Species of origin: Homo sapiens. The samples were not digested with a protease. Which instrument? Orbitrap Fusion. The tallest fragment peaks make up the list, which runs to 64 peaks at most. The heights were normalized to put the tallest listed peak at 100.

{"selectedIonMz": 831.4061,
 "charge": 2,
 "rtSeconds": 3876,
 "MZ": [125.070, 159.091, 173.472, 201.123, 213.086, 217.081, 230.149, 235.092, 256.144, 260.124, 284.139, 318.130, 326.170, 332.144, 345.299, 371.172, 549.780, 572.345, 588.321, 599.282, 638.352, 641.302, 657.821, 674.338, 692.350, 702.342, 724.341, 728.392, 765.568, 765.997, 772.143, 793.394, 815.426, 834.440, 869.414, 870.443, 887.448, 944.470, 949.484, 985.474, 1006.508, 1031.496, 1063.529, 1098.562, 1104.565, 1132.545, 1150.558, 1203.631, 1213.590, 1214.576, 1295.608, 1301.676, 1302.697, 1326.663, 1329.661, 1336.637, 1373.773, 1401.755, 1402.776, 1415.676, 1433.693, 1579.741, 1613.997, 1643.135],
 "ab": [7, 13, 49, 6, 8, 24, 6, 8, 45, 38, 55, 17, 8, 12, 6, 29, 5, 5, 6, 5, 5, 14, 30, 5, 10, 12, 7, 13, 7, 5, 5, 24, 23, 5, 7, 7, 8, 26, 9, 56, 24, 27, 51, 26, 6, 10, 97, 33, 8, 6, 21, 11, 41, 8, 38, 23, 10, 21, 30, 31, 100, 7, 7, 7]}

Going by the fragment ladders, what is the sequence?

A precursor at m/z 831.4061 with charge 2+ means a neutral mass of 1660.798 Da.

y series, C-terminal end first, starting from the mass of water plus a proton (19.018):
y2 235.092: +216.074 = a gap that fits C + L/I, or D + T, or E + S (order open)
y ion 692.350: +457.258 = an open gap
y ion 793.394: +101.044 = T
y ion 949.484: +156.090 = a gap that fits R, or G + V (order open)
y ion 1006.508: +57.024 = G
y ion 1063.529: +57.021 = G
y ion 1150.558: +87.029 = S
y ion 1336.637: +186.079 = W
y ion 1433.693: +97.056 = P
Intact peptide (MH+) less the final y ion: 228.11 = a gap that fits D + L/I, or E + V, or M + P (order open)

b ions, from the N-terminus, starting at a proton (1.007):
b ion 326.170: +325.163 = an open gap
b ion 599.282: +273.112 = a gap that fits S + W (order open)
b ion 869.414: +270.132 = a gap that fits N + R (order open)
b ion 1098.562: +229.148 = a gap that fits K + T (order open)
b ion 1213.590: +115.028 = D
b ion 1326.663: +113.073 = L/I
Step from the last b ion to MH+ less water: 317.13 = a gap that fits M + W (order open)

Given the precursor mass, the b ion at 1098.562 and the y ion at 692.350 break bonds that are 128.10 apart: K
Given the precursor mass, the b ion at 1326.663 and the y ion at 235.092 break bonds that are 101.06 apart: T

So far the sequence reads (228.11 Da)PWSGG(156.090 Da)TKDLT(216.074 Da), with masses in place of the unread parts. Leu and Ile weigh the same, so both are written L.

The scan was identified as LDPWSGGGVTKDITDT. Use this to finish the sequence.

Gap 228.11 -> LD (228.111)
Gap 156.090 -> GV (156.090)
Gap 216.074 -> DT (216.075)
Total: 1660.794 Da calculated, 1660.798 Da from the precursor.

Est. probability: 0.99
Fragment assignments: Imm-W = 159.091, a2 = 201.123, int(DP) = 213.086, y2-H2O = 217.081, int(TK) = 230.149, y2 = 235.092, int(PW-CO) = 256.144, int(PW) = 284.139, y3-H2O = 318.130, b3 = 326.170, int(PWS) = 371.172, b11++ = 549.780, b5 = 599.282, y6-H2O = 674.338, y6 = 692.350, y7 = 793.394, b9 = 869.414, y9 = 949.484, y10 = 1006.508, y11 = 1063.529, b11 = 1098.562, y12-H2O = 1132.545, y12 = 1150.558, b12 = 1213.590, b13 = 1326.663, y13 = 1336.637, y14-H2O = 1415.676, y14 = 1433.693